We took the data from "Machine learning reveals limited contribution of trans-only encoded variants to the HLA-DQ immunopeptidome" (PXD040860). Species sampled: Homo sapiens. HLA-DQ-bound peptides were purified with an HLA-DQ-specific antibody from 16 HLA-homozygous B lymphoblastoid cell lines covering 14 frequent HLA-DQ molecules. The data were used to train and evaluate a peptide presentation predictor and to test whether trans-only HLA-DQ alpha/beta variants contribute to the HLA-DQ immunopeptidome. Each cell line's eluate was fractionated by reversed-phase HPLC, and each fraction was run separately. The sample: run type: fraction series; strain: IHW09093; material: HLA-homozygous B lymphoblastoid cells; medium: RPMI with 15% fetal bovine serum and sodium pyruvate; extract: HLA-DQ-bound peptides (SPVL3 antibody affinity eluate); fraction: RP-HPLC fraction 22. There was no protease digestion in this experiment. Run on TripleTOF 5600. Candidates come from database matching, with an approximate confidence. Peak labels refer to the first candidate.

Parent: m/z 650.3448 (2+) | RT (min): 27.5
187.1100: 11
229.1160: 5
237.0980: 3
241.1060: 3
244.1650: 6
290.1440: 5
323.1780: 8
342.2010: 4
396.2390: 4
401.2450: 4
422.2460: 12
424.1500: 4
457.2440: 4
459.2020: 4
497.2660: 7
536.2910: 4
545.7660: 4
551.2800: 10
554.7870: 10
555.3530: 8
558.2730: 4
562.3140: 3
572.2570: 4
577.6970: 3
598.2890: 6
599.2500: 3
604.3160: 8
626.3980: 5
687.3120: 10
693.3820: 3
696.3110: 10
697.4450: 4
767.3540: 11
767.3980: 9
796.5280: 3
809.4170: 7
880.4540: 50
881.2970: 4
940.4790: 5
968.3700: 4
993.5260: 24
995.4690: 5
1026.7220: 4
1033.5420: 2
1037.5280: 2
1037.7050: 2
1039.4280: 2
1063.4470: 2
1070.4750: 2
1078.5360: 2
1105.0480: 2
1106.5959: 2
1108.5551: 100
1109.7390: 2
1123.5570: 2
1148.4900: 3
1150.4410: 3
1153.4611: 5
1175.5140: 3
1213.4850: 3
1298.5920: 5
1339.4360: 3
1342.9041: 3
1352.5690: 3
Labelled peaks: {"880.45": "y10", "809.42": "y9", "940.48": "b11", "457.24": "y5"}
Top candidate: PGPAPAPTPGPGAGR [0.90]
PTMs: none
Molecular formula: C57H90N18O17
Calculated monoisotopic mass: 1298.6731 Da
Precursor error: +1.5 ppm
Explained intensity: 14%
Bond coverage: 4 of 14
Protein: Disks large-associated protein 3 (DLGAP3, O95886)
Measured neutral mass: 1298.675 Da
Stretches of unproven order: P1-P5, P7-G10, G12-R15